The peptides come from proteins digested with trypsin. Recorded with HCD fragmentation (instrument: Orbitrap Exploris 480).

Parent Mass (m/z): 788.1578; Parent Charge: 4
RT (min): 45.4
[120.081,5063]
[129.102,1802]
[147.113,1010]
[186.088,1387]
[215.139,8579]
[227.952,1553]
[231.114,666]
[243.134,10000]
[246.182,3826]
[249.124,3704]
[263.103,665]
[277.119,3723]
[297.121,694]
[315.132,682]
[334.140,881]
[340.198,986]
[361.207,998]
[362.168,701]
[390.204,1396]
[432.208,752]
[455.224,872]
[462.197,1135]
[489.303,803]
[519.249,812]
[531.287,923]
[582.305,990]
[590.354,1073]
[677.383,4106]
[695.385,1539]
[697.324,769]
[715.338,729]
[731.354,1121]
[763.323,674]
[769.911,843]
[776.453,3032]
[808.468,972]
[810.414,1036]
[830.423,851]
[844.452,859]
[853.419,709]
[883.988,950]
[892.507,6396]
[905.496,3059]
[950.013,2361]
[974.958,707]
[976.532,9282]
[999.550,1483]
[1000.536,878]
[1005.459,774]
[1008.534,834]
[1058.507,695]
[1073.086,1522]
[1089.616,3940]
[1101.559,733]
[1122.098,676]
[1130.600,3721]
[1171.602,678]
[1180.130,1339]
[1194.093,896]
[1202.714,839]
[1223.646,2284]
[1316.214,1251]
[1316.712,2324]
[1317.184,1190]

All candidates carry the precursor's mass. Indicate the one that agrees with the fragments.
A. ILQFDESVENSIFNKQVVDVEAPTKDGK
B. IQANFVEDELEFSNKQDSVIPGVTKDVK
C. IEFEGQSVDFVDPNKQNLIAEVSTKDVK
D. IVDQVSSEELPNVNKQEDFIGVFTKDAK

C fits best.

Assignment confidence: 99%
Fragment assignments:
120.08  imm F
129.10  y1-H2O
147.11  y1
186.09  internal-GQ
215.14  a2
243.13  b2
246.18  y2
249.12  internal-EF-CO
263.10  internal-DF
277.12  internal-EF
297.12  internal-EGQ-H2O
315.13  internal-EGQ
334.14  internal-FEG
340.20  internal-PNK
361.21  y3
390.20  b3
432.21  internal-STKD
455.22  internal-DPNK
462.20  internal-FEGQ
489.30  y4
519.25  b4
582.31  internal-PNKQN
590.35  y5
677.38  y6
695.39  internal-PNKQNL
776.45  y7
853.42  b15 2+
883.99  y16-NH3 2+
892.51  y16 2+
905.50  y8
950.01  y17 2+
976.53  y9
999.55  y18 2+
1005.46  b9
1073.09  y19 2+
1089.62  y10
1130.60  y20 2+
1180.13  y21 2+
1202.71  y11
1223.65  y22 2+